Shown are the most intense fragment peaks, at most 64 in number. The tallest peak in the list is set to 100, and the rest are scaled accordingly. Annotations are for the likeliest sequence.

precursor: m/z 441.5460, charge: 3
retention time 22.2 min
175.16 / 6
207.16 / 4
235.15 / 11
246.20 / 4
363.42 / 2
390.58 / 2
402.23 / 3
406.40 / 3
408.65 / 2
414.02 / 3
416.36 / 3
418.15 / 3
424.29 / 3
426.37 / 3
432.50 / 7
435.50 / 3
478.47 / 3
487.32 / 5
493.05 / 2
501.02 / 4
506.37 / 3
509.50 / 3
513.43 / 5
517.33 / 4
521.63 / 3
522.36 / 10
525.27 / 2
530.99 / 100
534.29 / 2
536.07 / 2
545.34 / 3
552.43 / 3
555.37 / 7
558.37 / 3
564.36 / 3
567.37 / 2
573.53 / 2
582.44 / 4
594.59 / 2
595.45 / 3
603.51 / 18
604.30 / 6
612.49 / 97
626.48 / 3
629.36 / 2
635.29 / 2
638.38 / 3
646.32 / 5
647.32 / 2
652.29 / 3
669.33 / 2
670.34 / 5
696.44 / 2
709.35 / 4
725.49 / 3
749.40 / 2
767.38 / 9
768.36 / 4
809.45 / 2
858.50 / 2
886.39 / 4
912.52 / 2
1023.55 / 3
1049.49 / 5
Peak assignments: 175.16 (y1 +R) | 426.37 (y3 +NH) | 555.37 (y4 +E) | 670.34 (y5 +D) | 487.32 (y7²⁺ +FR) | 530.99 (y8²⁺ +S) | 612.49 (y9²⁺ +Y) | 603.51 (y9-H2O²⁺) | 235.15 (a2)
Proposed peptide: VYSFRDENHR
How sure: very high
Other candidates: none close
Molecular formula: C57H83N19O18
Mass error: -0.1 ppm
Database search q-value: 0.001
Order not fixed by the main ion series: F4-R5, N8-H9

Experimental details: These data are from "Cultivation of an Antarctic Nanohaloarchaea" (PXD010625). Sample details: run type: fraction series; organism: Candidatus Nanohaloarchaeum antarcticus with Halorubrum lacusprofundi (enrichment co-culture); material: cells (whole cell protein extract); extract: SDS-PAGE gel slice, in-gel trypsin digest; fraction: gel slice below 52 kDa. The proteins were cleaved with trypsin. Instrument | Orbitrap Fusion Lumos. Low-resolution MS/MS; allow 0.5 m/z on fragment masses.